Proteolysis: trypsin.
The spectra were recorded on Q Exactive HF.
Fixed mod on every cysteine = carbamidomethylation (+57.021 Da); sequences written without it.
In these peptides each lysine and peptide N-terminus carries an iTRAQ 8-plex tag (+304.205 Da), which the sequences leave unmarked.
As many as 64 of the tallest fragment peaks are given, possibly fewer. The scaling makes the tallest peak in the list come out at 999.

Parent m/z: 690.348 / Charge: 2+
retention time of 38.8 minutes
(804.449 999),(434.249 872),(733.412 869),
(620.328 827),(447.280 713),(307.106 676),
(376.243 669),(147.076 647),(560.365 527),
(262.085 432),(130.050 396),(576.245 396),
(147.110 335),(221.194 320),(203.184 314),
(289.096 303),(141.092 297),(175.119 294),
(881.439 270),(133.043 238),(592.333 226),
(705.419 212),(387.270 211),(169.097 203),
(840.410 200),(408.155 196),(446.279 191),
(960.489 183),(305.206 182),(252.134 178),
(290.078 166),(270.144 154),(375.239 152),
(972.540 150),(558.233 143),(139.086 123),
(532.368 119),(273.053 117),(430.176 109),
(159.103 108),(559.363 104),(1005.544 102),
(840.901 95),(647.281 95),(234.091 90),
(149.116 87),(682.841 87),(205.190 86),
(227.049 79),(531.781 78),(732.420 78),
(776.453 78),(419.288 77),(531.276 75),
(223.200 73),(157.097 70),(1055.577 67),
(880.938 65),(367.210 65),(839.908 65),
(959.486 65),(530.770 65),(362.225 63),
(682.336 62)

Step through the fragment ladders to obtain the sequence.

The uncharged mass of the precursor at m/z 690.348 (2+) is 1378.681 Da.

y series (read from the C-terminus; start 19.018, water plus a proton):
y1 147.076: +128.058 = Q
y2 307.106: +160.030 = C(+57.02)
y3 408.155: +101.049 = T
y5 576.245: +168.090 = a gap, perhaps A + P
y6 647.281: +71.036 = A
From the last y ion up to MH+: 732.41 = residues not identified by this step

The b-ion series, read from the N-terminus, with a start of 1.007 (one proton):
b1 434.249: +433.242 = E with the terminal +304.21
b2 620.328: +186.079 = W
b3 733.412: +113.084 = L/I
b4 804.449: +71.037 = A
b6 972.540: +168.091 = a gap, perhaps A + P
Beyond the last b ion, up to the whole peptide (MH+, less water): 389.14 = residues not identified by this step

Partial sequence: EWLA[gap 168.091]TCQ. L is written for L/I.

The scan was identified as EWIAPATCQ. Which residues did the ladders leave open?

168.091: PA, 168.090 by calculation
Calculated mass 1378.686 Da; observed 1378.681 Da.

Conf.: 99%
Fragment matches: y1-17 (130.050), immonium C(cam) (133.043), y1 (147.076), internal AP (169.097), internal TC-28 (234.091), internal PAT-18 (252.134), internal TC (262.085), internal PAT (270.144), y2-18 (289.096), y2-17 (290.078), y2 (307.106), y3 (408.155), internal PATC (430.176), b1 (434.249), y5-18 (558.233), y5 (576.245), a2 (592.333), b2 (620.328), y6 (647.281), a3 (705.419), b3 (733.412), a4 (776.453), b4 (804.449), b6 (972.540), b7-18 (1055.577)